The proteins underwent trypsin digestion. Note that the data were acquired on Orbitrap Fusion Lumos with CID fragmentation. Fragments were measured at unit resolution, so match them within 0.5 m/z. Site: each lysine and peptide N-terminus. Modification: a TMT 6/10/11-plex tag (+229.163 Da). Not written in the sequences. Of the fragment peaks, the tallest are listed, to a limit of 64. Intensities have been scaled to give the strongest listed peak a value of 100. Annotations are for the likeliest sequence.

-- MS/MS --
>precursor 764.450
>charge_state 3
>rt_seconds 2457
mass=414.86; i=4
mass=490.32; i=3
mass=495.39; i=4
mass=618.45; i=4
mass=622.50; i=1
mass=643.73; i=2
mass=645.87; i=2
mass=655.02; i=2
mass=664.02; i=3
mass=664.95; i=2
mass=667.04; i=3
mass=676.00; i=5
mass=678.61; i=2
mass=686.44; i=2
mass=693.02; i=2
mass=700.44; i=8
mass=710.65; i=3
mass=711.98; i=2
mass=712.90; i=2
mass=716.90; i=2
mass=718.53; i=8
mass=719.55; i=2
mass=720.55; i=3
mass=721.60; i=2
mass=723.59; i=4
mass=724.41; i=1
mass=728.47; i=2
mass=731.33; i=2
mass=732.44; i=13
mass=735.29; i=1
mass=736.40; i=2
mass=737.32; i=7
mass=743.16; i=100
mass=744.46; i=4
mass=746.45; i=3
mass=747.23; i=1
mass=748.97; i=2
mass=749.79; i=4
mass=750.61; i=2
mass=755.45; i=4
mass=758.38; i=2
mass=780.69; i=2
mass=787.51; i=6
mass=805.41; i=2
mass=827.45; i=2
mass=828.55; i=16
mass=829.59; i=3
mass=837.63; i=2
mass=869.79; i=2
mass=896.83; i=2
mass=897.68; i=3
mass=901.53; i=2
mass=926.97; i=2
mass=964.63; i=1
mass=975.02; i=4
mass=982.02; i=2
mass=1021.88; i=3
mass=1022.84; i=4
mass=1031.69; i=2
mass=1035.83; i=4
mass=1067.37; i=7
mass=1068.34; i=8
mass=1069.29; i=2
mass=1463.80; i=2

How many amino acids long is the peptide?
15 residues.

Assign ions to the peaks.
828.55 y5
732.44 b10^2
700.44 b4-18 or y10-18^2
718.53 b4
787.51 y11^2
676.00 b9^2
723.59 b10-18^2
975.02 y14^2
495.39 b6^2
618.45 y3
414.86 y5^2
829.59 y5 13C
667.04 b9-18^2
719.55 b4 13C
1463.80 b10

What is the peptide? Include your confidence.
1. LFLDRDLM(ox)TLPIQNK	secure, 99%

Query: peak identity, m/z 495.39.
The ion b6^2 gives the peak at m/z 495.39; it corresponds to the first 6 residues (LFLDRD), charge 2+.

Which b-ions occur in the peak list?
b4, b6, b9 and b10.

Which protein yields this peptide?
Ferrochelatase, mitochondrial (FECH, P22830), residues 92 to 106.